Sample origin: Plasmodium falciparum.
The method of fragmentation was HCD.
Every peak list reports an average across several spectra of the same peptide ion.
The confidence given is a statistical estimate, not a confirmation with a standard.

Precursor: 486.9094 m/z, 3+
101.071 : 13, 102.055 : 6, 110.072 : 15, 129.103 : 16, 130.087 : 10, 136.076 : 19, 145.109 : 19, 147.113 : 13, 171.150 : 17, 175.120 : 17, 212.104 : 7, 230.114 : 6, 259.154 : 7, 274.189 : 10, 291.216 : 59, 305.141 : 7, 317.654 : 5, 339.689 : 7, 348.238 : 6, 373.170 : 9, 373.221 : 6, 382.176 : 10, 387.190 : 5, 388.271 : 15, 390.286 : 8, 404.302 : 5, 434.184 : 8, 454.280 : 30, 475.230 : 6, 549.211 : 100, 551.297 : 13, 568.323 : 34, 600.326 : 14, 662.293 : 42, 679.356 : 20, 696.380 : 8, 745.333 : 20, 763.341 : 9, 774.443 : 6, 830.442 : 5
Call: (itraq4)-C(cam)EDITQNYK(itraq4) (0.99)
Monoisotopic mass: 1457.7064 Da | Bond coverage: 8 of 8
Labelled peaks: 291.216 [y1], 454.280 [y2], 568.323 [y3], 696.380 [y4], 305.141 [b1], 434.184 [b2], 549.211 [b3], 662.293 [b4], 763.341 [b5], 274.189 [y1-NH3], 551.297 [y3-NH3], 679.356 [y4-NH3], 745.333 [b5-H2O], 212.104 [int. TQ-H2O], 230.114 [int. TQ], 101.071 [imm(Q)], 102.055 [imm(E)], 136.076 [imm(Y)], 145.109 [cleaved tag]